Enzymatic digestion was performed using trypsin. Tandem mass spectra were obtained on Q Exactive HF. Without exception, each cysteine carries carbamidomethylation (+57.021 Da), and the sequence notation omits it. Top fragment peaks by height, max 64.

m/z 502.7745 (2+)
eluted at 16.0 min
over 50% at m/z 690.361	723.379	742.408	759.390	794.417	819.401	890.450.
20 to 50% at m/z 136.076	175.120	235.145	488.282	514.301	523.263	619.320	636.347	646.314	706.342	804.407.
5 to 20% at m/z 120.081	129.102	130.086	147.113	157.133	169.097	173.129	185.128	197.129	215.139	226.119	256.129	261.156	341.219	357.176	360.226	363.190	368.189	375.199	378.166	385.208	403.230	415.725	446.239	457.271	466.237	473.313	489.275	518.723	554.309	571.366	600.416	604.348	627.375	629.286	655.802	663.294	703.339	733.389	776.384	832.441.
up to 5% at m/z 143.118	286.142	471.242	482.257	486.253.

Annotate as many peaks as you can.
y1-H2O 129.102; y1-NH3 130.086; imm(Y) 136.076; y1 147.113; a2 235.145; y2 261.156; y3 360.226; y7-NH3++ 363.190; b3 378.166; y4 457.271; y5 514.301; y6 627.375; y7 742.408

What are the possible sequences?
YVDIGPVNK
ID confidence: confident

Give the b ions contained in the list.
b3.

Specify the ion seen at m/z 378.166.
The peak at m/z 378.166 belongs to b3, i.e. the first 3 residues (YVD), charge 1+.